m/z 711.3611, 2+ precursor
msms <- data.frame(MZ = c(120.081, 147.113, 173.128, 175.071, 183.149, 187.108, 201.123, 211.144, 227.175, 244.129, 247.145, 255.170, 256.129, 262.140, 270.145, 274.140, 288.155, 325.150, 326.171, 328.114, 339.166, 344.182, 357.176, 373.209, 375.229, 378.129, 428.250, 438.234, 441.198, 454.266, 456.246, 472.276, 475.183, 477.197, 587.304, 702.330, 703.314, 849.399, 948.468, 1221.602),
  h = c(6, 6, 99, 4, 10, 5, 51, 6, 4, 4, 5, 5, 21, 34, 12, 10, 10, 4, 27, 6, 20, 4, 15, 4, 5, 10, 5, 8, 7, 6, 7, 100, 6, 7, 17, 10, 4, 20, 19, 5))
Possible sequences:
* SLSSVVFDDPIDK: very high, 99%
PTMs: none | Molecular formula: C63H100N14O23 | Mass error: -0.7 ppm | Matched intensity: 90% | Cleavages seen: 9 of 12 | Neutral mass: 1420.708 Da | Order taken from the database: S1-L2, S4-V5, P10-I11
Ion assignments: {"y1": 147.113, "y2": 262.140, "y4": 472.276, "y5": 587.304, "y6": 702.330, "y7": 849.399, "y8": 948.468, "y11": 1221.602, "b2": 201.123, "b3": 288.155, "y2-H2O": 244.129, "y4-H2O": 454.266, "b3-H2O": 270.145, "b4-H2O": 357.176, "b5-H2O": 456.246, "a2": 173.128, "int. SS": 175.071, "int. PI-CO": 183.149, "int. SV": 187.108, "int. PI": 211.144, "int. VF": 247.145, "int. SSV-H2O": 256.129, "int. SSV": 274.140, "int. DPI": 326.171, "int. DDP": 328.114, "int. SSVV": 373.209, "int. FDD": 378.129, "int. DDPI": 441.198, "int. FDDP": 475.183, "int. VFDD": 477.197, "immonium F": 120.081}

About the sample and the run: The sample: run type: standard. Fragmentation technique: HCD. Sample: chemically synthesised peptides.